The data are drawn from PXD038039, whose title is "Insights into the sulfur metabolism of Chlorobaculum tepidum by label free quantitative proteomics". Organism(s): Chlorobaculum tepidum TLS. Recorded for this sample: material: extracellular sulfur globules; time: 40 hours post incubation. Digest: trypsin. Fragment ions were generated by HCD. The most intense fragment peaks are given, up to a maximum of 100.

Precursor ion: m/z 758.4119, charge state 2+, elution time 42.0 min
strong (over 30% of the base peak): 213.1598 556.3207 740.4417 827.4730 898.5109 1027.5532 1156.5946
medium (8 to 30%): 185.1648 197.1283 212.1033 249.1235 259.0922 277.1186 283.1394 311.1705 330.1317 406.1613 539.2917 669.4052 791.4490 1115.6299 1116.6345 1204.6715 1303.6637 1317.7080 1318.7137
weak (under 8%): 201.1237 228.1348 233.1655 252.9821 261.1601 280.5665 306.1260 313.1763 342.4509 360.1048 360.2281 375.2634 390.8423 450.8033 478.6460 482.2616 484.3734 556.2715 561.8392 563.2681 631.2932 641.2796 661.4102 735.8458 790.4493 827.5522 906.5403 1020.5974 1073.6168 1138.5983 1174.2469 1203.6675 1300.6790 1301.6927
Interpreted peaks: 556.3207 -> y6, 669.4052 -> y7, 740.4417 -> y8, 827.4730 -> y9, 898.5109 -> y10, 1027.5532 -> y11, 1156.5946 -> y12, 1303.6637 -> y13, 213.1598 -> b2, 360.2281 -> b3, 539.2917 -> y6-NH3, 185.1648 -> a2, 212.1033 -> int(PGG), 228.1348 -> int(GAV), 233.1655 -> int(LF-CO), 249.1235 -> int(FE-CO), 259.0922 -> int(EE), 261.1601 -> int(LF), 277.1186 -> int(FE), 283.1394 -> int(PGGA), 330.1317 -> int(EEA), 406.1613 -> int(FEE)
Peptide call: VLFEEASALPGGAVR (0.99)
Modified residues: none | Chemical formula: C68H110N18O21 | Theoretical neutral mass: 1514.8093 Da | Mass error: -0.0 ppm | Intensity explained: 68% | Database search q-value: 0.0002 | Taxon: Chlorobaculum tepidum | Precursor neutral mass: 1514.809 Da | Order taken from the database: V1-L2, P10-R15